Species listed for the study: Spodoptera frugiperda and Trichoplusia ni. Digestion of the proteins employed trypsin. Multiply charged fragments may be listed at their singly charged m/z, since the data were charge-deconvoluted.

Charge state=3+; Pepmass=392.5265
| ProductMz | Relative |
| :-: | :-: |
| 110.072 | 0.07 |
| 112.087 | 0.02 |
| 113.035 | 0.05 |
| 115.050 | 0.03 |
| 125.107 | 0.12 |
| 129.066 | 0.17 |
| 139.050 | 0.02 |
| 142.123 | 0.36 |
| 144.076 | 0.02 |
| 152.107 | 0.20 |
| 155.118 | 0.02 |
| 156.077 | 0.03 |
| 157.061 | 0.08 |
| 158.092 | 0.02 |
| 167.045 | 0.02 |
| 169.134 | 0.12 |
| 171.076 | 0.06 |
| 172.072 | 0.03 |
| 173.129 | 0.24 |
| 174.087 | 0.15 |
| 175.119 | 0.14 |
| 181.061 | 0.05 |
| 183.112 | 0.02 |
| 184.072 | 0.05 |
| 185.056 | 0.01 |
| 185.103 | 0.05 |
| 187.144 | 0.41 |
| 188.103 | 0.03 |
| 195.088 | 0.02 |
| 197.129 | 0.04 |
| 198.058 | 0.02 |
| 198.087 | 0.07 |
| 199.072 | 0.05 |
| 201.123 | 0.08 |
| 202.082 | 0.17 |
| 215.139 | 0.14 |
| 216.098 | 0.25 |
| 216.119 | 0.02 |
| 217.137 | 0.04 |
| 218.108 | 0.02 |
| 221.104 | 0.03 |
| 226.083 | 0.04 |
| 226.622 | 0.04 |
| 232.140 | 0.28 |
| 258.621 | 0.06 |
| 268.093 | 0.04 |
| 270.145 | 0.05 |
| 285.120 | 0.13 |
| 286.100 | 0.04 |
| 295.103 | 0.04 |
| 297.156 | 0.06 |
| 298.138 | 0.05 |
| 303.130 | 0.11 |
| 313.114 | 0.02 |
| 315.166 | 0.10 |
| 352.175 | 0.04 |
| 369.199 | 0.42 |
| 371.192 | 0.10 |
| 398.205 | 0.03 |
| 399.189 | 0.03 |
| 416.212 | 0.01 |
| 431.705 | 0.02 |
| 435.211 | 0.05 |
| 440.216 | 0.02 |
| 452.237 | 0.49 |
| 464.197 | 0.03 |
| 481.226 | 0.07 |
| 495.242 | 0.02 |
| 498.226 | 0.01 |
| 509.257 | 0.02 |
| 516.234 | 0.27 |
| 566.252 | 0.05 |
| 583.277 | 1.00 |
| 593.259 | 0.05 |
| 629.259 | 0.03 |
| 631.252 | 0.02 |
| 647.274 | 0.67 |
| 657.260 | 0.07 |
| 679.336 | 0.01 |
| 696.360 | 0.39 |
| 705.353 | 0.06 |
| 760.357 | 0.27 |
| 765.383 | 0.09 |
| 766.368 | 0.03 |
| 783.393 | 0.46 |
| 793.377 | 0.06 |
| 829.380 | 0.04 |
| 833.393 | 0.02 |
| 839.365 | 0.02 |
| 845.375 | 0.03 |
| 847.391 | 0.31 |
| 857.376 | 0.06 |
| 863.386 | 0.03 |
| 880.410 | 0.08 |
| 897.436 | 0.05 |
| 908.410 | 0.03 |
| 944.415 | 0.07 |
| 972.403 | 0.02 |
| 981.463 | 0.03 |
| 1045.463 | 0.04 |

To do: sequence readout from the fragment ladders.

The precursor appears at m/z 392.5265 with charge 3+; its neutral mass is 1174.558 Da.

The y series is read from the C-terminus and starts from water plus a proton (19.018):
y1 175.119: +156.101 = R
y2 232.140: +57.021 = G
y3 369.199: +137.059 = H
y4 516.234: +147.035 = M(+15.99)
y5 647.274: +131.040 = M
y6 760.357: +113.083 = L/I
y7 847.391: +87.034 = S
MH+ minus the last y ion: 328.17 = unidentified residues

b fragments, read from the N-terminus, starting with one proton (1.007):
b2 215.139: +214.132 = a gap that fits L/I + T (order open)
b4 416.212: +201.073 = a gap that fits N + S (order open)

From b 215.139, y 847.391 and the neutral mass: 114.04 = N

Combined: (214.132 Da)NSLMM(ox)HGR. These steps give only the mass of each gap. Each L may be isoleucine.

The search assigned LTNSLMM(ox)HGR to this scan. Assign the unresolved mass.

LT accounts for the 214.132 gap (calc. 214.132).
The whole peptide comes to 1174.559 Da, against 1174.558 measured.

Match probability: 99%
Identified fragments: {"imm H": 110.072, "imm R-NH3": 112.087, "y1-NH3": 158.092, "y1": 175.119, "y3^2": 185.103, "a2": 187.144, "b2-H2O": 197.129, "b2": 215.139, "y4-CH4SO^2": 226.622, "y2": 232.140, "y4^2": 258.621, "int(TNS-H2O)": 285.120, "int(NSL-H2O)": 297.156, "int(TNS)": 303.130, "int(NSL)": 315.166, "y3-NH3": 352.175, "y3": 369.199, "prec-CH4SO^3": 371.192, "b4-H2O": 398.205, "b4-NH3": 399.189, "b4": 416.212, "y4-CH4SO": 452.237, "y8^2": 481.226, "y4-H2O": 498.226, "y4": 516.234, "y5-CH4SO": 583.277, "y5": 647.274, "y6-CH4SO": 696.360, "y6": 760.357, "y7-CH4SO": 783.393, "y7-H2O": 829.380, "y7": 847.391, "y8-CH4SO": 897.436, "y9-NH3": 1045.463}